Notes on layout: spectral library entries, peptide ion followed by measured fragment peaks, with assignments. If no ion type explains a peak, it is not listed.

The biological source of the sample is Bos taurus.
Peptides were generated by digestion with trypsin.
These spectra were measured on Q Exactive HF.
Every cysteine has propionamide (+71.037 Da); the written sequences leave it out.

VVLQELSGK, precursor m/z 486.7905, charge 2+
pic 72.081 / 80 = Imm-V
pic 84.045 / 9 = Imm-E-H2O
pic 84.081 / 19 = Imm-K-NH3
pic 86.097 / 100 = Imm-L/I
pic 101.071 / 5 = Imm-Q
pic 102.055 / 6 = Imm-E
pic 129.102 / 29 = y1-H2O+
pic 130.086 / 9 = y1-NH3+
pic 147.113 / 17 = y1+
pic 171.149 / 85 = a2+
pic 173.129 / 3 = internal LS-CO
pic 185.166 / 5 = internal VL-CO
pic 199.144 / 48 = b2+
pic 201.124 / 3 = internal LS
pic 204.135 / 6 = y2+
pic 213.161 / 3 = internal VL
pic 242.150 / 7 = internal LQ
pic 258.145 / 4 = y5-H2O++
pic 291.166 / 12 = y3+
pic 371.193 / 4 = internal LQE
pic 387.723 / 7 = y7++
pic 404.251 / 8 = y4+
pic 533.293 / 14 = y5+
pic 644.330 / 7 = y6-NH3+
pic 661.346 / 14 = y6+
pic 774.433 / 38 = y7+
pic 873.505 / 3 = y8+
Confidence: 99%

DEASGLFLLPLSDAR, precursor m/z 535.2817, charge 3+
pic 120.081 / 79 = Imm-F
pic 175.118 / 21 = y1+
pic 183.113 / 5 = internal LS-H2O
pic 183.149 / 13 = internal LP-CO
pic 201.123 / 8 = internal LS
pic 211.143 / 8 = internal LP
pic 217.082 / 14 = a2+
pic 245.076 / 18 = b2+
pic 246.156 / 29 = y2+
pic 329.680 / 27 = y6++
pic 448.211 / 8 = y4+
pic 561.300 / 13 = y5+
pic 573.255 / 6 = b6+
pic 658.351 / 100 = y6+
pic 702.308 / 7 = b7-H2O+
pic 720.317 / 11 = b7+
pic 771.434 / 9 = y7+
Confidence: 99%